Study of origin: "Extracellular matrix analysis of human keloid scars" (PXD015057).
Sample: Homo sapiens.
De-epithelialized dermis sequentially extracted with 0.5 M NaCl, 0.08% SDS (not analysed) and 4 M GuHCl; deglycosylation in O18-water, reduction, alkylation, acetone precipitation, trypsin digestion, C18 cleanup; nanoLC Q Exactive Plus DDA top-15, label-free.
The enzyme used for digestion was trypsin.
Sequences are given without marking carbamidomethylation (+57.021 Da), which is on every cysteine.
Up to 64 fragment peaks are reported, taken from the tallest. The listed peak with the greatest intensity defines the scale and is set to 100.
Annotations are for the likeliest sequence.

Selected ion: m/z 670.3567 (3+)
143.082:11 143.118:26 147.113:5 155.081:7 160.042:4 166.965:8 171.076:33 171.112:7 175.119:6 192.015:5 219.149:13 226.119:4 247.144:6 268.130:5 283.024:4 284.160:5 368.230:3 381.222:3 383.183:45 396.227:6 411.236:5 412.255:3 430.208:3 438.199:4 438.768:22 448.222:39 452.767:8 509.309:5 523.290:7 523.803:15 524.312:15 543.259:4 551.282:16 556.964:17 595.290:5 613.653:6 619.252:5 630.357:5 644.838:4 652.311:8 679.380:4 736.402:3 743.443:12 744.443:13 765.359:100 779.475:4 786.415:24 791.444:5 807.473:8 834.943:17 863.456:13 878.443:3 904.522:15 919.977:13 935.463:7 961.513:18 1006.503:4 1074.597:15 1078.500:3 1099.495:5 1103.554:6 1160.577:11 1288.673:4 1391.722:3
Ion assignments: 143.082 -> int. P(+15.99)G-CO, 143.118 -> a2, 147.113 -> y1, 155.081 -> int. GP, 171.076 -> int. P(+15.99)G, 171.112 -> b2, 226.119 -> int. GPA, 268.130 -> int. P(+15.99)GP, 284.160 -> b3, 383.183 -> y7++, 412.255 -> int. P(+15.99)GIK, 430.208 -> y4-H2O, 438.199 -> int. P(+15.99)GPP(+15.99)G, 448.222 -> y4, 509.309 -> int. PP(+15.99)GIK, 523.290 -> a6, 551.282 -> b6, 595.290 -> y5, 613.653 -> y19+++, 619.252 -> int. P(+15.99)GFP(+15.99)GM, 644.838 -> y13++, 652.311 -> y6, 679.380 -> b15++, 765.359 -> y7, 786.415 -> y16++, 834.943 -> y17++, 863.456 -> y18++, 878.443 -> y8, 919.977 -> y19++, 935.463 -> y9, 1006.503 -> y10, 1074.597 -> b12, 1103.554 -> y11, 1160.577 -> y12, 1288.673 -> y13
Proposed sequence: GLP(+15.99)GPP(+15.99)GIKGPAGIP(+15.99)GFP(+15.99)GMK (prob. 70%)
Observed mass: 2008.048 Da